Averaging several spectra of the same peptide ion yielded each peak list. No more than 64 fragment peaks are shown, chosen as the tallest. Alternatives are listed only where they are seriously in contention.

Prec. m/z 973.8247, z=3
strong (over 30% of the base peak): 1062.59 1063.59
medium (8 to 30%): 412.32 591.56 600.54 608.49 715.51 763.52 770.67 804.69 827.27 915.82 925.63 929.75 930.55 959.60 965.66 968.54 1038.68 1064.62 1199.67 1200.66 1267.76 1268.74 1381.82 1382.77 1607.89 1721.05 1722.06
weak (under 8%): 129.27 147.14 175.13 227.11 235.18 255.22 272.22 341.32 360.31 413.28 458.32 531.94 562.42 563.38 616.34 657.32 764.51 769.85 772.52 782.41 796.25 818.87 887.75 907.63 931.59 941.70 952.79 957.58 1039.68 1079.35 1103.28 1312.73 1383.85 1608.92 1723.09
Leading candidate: LRESQTPLLGGDNPELHPSDFSGVTPR
Chance of being right: 99%
Other candidates: nothing close
PTMs: none
Molecular formula: C126H199N37O43
Residues whose order the peaks leave open: L1-T6, P7-L8, G10-D12, P14-E15, S19-D20, S22-T25
What each peak is: y1 (175.13), y2-17 (255.22), y2 (272.22), a4 (458.32), y10^2 (531.94), y11^2 (600.54), y6 (616.34), b6 (715.51), y7 (763.52), y7 iso1 (764.51), b15^2 (804.69), y15^2 (827.27), b8-18 (907.63), b8 (925.63), b17^2 (929.75), y18^2 (941.70), y9 (965.66), b9 (1038.68), b9 iso1 (1039.68), y10 (1062.59), y10 iso1 (1063.59), b20^2 (1079.35), y21^2 (1103.28), y11 (1199.67), y11 iso1 (1200.66), b12 (1267.76), b12 iso1 (1268.74), y12 (1312.73), b13 (1381.82), b13 iso1 (1382.77), b15 (1607.89), b15 iso1 (1608.92), b16 (1721.05), b16 iso1 (1722.06)

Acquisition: The sample derives from Zea mays. Fragment ions were generated by HCD. MS2 resolution: low (0.5 m/z tolerance).